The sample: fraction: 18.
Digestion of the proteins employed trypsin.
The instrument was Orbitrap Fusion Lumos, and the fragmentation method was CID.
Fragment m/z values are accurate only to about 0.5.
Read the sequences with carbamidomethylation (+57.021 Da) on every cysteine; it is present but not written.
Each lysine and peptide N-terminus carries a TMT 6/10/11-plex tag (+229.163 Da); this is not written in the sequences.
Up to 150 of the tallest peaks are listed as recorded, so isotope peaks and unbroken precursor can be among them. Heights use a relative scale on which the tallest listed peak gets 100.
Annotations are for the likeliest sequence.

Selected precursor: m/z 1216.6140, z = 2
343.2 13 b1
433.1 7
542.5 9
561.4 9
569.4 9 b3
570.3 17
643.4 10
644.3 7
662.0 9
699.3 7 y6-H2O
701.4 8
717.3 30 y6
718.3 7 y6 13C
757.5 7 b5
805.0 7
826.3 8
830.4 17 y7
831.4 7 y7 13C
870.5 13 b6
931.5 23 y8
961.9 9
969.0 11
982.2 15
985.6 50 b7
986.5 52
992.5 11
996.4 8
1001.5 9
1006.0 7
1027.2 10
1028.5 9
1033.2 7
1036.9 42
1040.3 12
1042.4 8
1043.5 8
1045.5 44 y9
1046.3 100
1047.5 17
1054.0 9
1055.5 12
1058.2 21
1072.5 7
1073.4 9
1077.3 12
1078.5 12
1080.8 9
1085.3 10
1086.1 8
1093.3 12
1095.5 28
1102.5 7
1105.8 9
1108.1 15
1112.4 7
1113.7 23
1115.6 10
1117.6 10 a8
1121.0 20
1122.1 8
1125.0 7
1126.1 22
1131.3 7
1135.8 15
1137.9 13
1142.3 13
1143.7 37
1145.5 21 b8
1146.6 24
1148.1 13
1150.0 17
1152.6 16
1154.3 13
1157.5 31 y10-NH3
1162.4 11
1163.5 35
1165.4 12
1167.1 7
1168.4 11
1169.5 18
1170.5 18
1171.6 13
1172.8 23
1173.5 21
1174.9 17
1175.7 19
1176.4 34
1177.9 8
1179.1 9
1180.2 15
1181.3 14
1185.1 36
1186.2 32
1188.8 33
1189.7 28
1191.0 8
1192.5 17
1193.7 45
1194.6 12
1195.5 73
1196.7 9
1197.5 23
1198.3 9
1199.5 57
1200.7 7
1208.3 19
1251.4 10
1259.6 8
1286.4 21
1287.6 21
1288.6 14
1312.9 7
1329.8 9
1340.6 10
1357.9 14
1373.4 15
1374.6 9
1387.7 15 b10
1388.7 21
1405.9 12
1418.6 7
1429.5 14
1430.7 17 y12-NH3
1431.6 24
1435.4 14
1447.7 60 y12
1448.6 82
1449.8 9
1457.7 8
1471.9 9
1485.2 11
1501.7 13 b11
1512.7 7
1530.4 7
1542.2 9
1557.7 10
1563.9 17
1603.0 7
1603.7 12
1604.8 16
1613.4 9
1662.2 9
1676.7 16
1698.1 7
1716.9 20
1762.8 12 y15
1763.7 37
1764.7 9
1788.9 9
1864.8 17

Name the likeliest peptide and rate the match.
IPETSLDCLENTLGVEEQR
Confidence: 0.99
Could also be: none found